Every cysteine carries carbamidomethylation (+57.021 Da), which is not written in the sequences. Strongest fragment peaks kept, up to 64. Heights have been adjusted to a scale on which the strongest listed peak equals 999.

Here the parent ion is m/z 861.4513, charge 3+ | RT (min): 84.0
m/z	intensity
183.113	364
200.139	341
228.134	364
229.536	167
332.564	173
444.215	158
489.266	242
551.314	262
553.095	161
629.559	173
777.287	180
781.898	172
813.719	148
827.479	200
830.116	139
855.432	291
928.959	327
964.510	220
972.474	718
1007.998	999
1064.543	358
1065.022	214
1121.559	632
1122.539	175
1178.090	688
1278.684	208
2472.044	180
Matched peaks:
a2 200.139
b2 228.134
b5-NH3 551.314
y13 2+ 781.898
y14 2+ 855.432
y15 2+ 928.959
y16 2+ 972.474
y17 2+ 1007.998
y18 2+ 1064.543
y19 2+ 1121.559
y20 2+ 1178.090
Proposed sequence: QVLNLASFFTTGTDEVRQWTIR
Assignment confidence: high, 90%
Chemical formula: C116H180N32O35
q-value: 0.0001
Source protein: Obg-like ATPase 1 (ASPBRDRAFT_122179, A0A1L9UQP3)
Neutral mass: 2581.332 Da

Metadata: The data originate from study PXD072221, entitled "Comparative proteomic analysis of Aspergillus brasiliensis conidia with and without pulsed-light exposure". Taxon: Aspergillus brasiliensis CBS 101740. Shotgun proteomics compared Aspergillus brasiliensis conidia exposed to a high-fluence pulsed-light treatment (xenon lamp) with untreated conidia, to assess molecular alterations such as oxidative damage. Four biological replicates per condition, label-free. Proteins briefly migrated in SDS-PAGE, excised as a single band, cysteines alkylated, trypsin digested; label-free LC-MS/MS on a Q Exactive HF. Sample details: strain: CBS 101740; material: conidia; treatment: untreated control; dose: 0 J/cm2. Protease for the digest: trypsin. Mass spectrometer: Q Exactive HF.